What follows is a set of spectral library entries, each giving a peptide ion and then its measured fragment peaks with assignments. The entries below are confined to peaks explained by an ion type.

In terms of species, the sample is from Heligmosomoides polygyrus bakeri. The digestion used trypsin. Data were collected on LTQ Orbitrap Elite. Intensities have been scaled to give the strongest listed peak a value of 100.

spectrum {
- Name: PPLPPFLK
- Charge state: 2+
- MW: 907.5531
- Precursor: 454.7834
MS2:
[120.08, 76%] "imm F"
[195.11, 8%] "b2"
[308.19, 9%] "b3"
[342.18, 37%] "internal PPF"
[358.21, 8%] "internal PFL"
[601.37, 100%] "y5"
[649.38, 22%] "b6"
[714.45, 11%] "y6"
[734.46, 10%] "a7"
[762.46, 12%] "b7"
[811.51, 39%] "y7"
}
Assignment confidence: 95%